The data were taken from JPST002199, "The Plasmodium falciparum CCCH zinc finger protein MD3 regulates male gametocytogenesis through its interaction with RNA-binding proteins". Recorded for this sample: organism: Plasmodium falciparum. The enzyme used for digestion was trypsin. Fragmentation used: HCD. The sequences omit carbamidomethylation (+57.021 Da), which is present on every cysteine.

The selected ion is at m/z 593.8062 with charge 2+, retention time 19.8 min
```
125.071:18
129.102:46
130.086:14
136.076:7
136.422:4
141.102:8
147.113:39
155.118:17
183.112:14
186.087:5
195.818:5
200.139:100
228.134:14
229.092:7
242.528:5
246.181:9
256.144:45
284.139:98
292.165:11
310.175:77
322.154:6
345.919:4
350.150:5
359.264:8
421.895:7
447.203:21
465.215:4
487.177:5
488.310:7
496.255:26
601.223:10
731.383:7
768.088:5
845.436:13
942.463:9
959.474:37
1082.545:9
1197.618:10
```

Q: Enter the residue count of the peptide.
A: Peptide length = 10 residues.

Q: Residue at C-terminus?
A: Lysine (K)

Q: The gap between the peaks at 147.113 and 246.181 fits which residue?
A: Spacing 99.068 -> valine (V), residue mass 99.068.

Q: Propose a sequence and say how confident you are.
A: NINNNEEIVK - very high

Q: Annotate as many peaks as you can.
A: 147.11 = y1 +K, 246.18 = y2 +V, 359.26 = y3 +I, 488.31 = y4 +E, 845.44 = y7 +NNE, 959.47 = y8 +N, 228.13 = b2 +NI, 129.10 = y1-H2O, 130.09 = y1-NH3, 942.46 = y8-NH3, 200.14 = a2, 487.18 = internal NNEE

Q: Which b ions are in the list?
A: b2.

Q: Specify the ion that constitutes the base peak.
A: The signal at m/z 200.139 is annotated a2: the first 2 residues (NI), charge 1+, minus CO.

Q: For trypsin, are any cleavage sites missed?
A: Count: 0.

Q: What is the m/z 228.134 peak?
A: The annotation at m/z 228.134 is b2, which stands for the first 2 residues (NI), charge 1+.